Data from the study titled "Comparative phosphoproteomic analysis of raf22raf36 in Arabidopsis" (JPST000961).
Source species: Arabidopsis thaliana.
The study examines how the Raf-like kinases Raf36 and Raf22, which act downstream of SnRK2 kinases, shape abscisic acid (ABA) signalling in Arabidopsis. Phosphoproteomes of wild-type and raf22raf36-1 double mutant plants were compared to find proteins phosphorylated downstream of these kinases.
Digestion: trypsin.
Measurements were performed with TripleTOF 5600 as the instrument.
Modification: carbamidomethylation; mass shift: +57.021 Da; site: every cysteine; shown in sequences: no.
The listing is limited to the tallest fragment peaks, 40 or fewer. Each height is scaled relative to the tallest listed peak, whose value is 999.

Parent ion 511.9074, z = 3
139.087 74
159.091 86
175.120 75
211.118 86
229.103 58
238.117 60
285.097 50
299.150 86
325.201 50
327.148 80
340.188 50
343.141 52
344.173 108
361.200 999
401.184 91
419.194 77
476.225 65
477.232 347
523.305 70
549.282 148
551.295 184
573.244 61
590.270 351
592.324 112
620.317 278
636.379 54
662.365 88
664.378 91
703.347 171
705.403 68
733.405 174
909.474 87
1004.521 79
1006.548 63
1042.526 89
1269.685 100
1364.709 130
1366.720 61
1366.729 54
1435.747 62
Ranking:
- S[+79.9663]PARPEILNDWR 0.90
Modifications: phosphorylation on S1
Chemical formula: C64H101N20O22P
Calculated monoisotopic mass: 1532.7137 Da
Explained intensity: 60%
Backbone bonds with an ion: 8 of 11
Measured neutral mass: 1532.700 Da
Marked peaks: 361.200 y2; 590.270 y4; 620.317 b6-H3PO4; 551.295 int PARPE; 733.405 b7-H3PO4; 703.347 y5; 344.173 y2-NH3; 1269.685 y10; 664.378 int PARPEI; 1042.526 y8; 159.091 imm(W); 175.120 y1; 476.225 y3; 1366.720 y11; 573.244 y4-NH3; 238.117 b3-H3PO4; 325.201 int PAR; 340.188 int PEI